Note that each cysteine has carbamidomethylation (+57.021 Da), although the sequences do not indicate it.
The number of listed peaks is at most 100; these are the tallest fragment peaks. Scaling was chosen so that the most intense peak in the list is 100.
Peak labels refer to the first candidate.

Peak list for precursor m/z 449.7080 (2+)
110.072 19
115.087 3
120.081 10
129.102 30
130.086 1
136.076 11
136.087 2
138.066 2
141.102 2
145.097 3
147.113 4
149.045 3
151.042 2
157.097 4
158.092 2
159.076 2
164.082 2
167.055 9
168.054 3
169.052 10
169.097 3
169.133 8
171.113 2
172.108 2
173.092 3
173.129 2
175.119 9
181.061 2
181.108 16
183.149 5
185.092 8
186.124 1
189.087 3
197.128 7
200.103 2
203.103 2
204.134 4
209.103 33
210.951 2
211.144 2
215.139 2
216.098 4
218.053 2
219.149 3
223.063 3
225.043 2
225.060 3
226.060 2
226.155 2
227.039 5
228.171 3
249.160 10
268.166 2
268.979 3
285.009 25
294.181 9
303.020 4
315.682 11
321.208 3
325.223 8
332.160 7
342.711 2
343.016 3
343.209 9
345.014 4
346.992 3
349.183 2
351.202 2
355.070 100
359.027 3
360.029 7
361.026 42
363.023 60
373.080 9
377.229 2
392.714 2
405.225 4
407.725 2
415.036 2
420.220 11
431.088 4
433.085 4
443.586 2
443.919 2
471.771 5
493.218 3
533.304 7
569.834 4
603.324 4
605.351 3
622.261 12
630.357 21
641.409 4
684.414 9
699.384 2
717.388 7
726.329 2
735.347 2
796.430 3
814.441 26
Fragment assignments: 175.119 y1, 493.218 y4, 622.261 y5, 735.347 y6, 158.092 y1-NH3, 249.160 a2, 136.076 imm. Y
Match: YIECSAR (0.90)
Modifications: only the fixed ones | Chemical formula: C37H59N11O13S | Theoretical neutral mass: 897.4015 Da | Intensity explained: 6% | Species: Phaffia rhodozyma | Measured neutral mass: 897.401 Da | Order not fixed by the main ion series: C4-A6
Probably co-isolated: HAPVKPSPLASSR/3 at m/z 449.59, with 209.103 b2, 349.183 y3, 405.225 b4, 420.220 y4, 533.304 y5, 630.357 y6, 717.388 y7, 814.441 y8

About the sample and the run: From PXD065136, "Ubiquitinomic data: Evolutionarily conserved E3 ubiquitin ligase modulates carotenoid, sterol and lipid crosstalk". Biological source: Phaffia rhodozyma. Recorded for this sample: strain: CBS 6938; genotype: wild type; material: cells; time: 12 h culture; extract: K-ε-GG ubiquitin remnant peptide enrichment. Enzymatic digestion was performed using trypsin. Recorded with HCD fragmentation (instrument: Q Exactive HF-X).